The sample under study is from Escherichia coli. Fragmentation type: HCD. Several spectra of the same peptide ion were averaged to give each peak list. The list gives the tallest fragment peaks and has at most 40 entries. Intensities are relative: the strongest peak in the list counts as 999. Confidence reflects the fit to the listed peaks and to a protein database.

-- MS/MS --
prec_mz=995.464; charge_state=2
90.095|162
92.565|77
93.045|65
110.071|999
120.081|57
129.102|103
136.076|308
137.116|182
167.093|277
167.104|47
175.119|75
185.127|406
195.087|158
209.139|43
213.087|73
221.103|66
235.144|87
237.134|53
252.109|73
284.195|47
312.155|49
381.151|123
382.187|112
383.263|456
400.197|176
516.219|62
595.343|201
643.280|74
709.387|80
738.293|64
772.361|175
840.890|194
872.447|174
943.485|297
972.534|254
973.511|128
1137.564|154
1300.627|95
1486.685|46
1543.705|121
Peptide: YVHGGEYH(cam)AYNPDVVR(cam) (prob. 45%); else YVHGGEYHAYNPD(cam)VVR(cam) (prob. 10%)
The site of the modification is ambiguous.
Peak labels, assuming the first:
400.20  b3+
643.28  b6+
973.51  y8-NH3+
382.19  b3-H2O+
235.14  a2+
252.11  int. HGG
312.16  int. PDV
381.15  int. HGGE
110.07  imm H
136.08  imm Y